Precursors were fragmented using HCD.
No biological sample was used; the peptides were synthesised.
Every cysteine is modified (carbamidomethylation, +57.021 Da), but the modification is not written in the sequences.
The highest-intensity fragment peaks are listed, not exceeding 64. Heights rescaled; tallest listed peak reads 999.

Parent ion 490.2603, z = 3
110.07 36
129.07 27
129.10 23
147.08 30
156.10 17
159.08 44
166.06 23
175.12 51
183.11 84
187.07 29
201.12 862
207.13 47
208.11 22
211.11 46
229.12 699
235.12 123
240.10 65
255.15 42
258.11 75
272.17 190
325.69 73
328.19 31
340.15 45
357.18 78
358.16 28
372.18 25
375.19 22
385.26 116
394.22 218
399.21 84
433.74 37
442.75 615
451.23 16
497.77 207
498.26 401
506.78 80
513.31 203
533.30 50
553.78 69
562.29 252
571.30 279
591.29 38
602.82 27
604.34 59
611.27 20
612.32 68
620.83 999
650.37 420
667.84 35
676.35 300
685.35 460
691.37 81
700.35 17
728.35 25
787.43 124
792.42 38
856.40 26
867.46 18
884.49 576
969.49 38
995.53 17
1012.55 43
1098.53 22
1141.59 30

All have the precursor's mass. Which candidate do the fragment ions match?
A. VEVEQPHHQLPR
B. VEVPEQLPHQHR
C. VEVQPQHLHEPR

Result: A, VEVEQPHHQLPR.

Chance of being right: 99%
Labelled peaks: y10²⁺ = 620.83; a2 = 201.12; b2 = 229.12; y7²⁺ = 442.75; y7 = 884.49; y11²⁺ = 685.35; y5 = 650.37; y8-NH3²⁺ = 498.26; y11-H2O²⁺ = 676.35; y9²⁺ = 571.30; y9-H2O²⁺ = 562.29; y6²⁺ = 394.22; y4 = 513.31; y2 = 272.17; y6 = 787.43; internal-PH = 235.12; y3 = 385.26; y8²⁺ = 506.78; internal-VEQ = 357.18; internal-EQ = 258.11; y5²⁺ = 325.69; y10-NH3²⁺ = 612.32; internal-EQ-H2O = 240.10; y1 = 175.12; internal-PH-CO = 207.13; b2-H2O = 211.11; internal-EVE-H2O = 340.15; y8 = 1012.55; y2-NH3 = 255.15; immonium H = 110.07; b3 = 328.19; y9 = 1141.59; internal-EVE = 358.16; internal-PHH = 372.18; y7-NH3 = 867.46